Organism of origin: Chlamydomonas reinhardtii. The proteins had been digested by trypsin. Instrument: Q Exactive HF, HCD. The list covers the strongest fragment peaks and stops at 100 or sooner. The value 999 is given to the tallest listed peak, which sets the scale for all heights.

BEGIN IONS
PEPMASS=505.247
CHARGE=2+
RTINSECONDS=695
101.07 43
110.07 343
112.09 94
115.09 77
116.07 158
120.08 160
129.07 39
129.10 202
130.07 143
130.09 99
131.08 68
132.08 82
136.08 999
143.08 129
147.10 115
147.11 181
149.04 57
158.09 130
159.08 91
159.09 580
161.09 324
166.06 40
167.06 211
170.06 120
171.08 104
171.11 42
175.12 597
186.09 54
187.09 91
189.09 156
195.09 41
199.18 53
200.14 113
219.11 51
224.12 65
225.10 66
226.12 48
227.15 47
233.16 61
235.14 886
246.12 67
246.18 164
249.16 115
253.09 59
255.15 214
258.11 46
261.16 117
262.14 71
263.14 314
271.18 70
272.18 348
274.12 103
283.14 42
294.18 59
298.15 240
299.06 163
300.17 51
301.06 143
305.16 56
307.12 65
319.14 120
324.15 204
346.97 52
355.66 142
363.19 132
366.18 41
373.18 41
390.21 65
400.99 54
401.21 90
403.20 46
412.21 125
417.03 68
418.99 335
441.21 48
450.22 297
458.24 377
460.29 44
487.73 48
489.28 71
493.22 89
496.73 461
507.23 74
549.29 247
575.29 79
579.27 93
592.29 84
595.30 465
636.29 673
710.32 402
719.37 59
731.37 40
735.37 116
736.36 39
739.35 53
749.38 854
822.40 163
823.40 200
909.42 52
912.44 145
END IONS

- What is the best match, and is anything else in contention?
  WLDHGPER
Estimated probability: 99%
Lower-ranked matches: -

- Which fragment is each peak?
  175.12 (y1); 401.21 (y3); 458.24 (y4); 595.30 (y5); 298.15 (y5^2); 710.32 (y6); 355.66 (y6^2); 823.40 (y7); 412.21 (y7^2); 300.17 (b2); 158.09 (y1-17); 441.21 (y4-17); 403.20 (y7-18^2); 272.18 (a2); 496.73 (precursor-17^2); 110.07 (immonium H); 112.09 (immonium R-17); 159.09 (immonium W)

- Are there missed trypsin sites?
  Zero missed sites.

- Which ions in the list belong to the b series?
  b2.

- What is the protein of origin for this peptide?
  Dynein axonemal intermediate chain 4 (BOP5, Q5XPS1), residues 789 to 796.